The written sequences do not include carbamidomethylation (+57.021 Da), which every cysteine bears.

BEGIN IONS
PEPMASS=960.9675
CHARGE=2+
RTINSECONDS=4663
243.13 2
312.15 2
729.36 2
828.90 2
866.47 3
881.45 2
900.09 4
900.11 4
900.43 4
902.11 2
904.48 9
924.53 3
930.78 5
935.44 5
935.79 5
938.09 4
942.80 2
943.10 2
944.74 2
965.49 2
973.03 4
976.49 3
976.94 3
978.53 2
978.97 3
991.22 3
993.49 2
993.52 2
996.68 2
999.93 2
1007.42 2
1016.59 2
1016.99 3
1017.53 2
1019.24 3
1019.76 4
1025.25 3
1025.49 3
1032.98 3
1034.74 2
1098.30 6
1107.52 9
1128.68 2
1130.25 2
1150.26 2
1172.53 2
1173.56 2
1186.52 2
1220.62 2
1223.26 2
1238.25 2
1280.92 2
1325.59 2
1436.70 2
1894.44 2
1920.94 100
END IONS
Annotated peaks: 1107.52 = y9, 1220.62 = y10 +I, 1436.70 = y12 +DT, 243.13 = b2 +EL, 1920.94 = p
Shortlist:
  ELLEDTIFLDYGMYAK 90%
Molecular formula: C89H133N17O28S | Theoretical neutral mass: 1919.9227 Da | Precursor mass error: -1.2 ppm | Intensity explained: 45% | Bond coverage: 4 of 15 | Residues the ladder does not order: E1-L2, L3-E4, D5-T6, F8-K16

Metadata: The sample under study is from Cuniculiplasma divulgatum. Sample conditions: strain: S5 (JCM 30642T); material: cells; medium: modified DSMZ medium 88. The digesting enzyme was trypsin.